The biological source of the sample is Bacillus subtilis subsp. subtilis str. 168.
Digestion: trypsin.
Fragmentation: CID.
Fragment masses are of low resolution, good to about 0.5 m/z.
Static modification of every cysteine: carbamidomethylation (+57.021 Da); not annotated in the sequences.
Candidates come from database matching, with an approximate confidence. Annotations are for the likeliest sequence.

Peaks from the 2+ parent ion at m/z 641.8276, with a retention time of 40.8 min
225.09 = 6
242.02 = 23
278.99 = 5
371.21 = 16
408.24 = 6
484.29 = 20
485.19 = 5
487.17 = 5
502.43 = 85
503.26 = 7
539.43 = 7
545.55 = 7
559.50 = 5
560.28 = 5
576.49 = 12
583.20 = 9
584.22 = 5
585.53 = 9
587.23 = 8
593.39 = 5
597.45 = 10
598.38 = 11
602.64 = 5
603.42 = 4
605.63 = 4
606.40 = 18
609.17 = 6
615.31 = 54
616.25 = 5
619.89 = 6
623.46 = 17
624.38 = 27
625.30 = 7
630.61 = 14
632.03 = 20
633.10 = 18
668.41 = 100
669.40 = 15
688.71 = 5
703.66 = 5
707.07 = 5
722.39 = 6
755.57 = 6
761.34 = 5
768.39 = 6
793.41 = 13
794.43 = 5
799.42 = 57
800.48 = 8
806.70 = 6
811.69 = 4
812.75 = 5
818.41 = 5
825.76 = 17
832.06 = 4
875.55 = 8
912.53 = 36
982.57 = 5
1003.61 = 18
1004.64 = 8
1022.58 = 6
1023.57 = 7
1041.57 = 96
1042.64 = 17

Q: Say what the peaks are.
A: y3 +FNK at 408.24 | y5 +PY at 668.41 | y6 +M at 799.42 | y7 +L at 912.53 | y8 +E at 1041.57 | y9 2+ +Q at 585.53 | b3 +LQE at 371.21 | b4 +L at 484.29 | b5 +M at 615.31 | b7 +PY at 875.55 | b8 +F at 1022.58 | y8-H2O at 1023.57 | y9-H2O 2+ at 576.49 | b2-NH3 at 225.09 | b5-NH3 at 598.38 | b4 M+1 at 485.19 | b5 M+1 at 616.25 | y5 M+1 at 669.40 | y6 M+1 at 800.48 | y8 M+1 at 1042.64

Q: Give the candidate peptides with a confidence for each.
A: LQELMPYFNK
Confidence in the match: secure
Lower-ranked matches: none close

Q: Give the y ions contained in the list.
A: y3, y5, y6, y7, y8 and y9.

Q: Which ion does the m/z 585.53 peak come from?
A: That peak, m/z 585.53, is y9 2+: the last 9 residues (QELMPYFNK), charge 2+.

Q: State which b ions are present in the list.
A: b3, b4, b5, b7 and b8.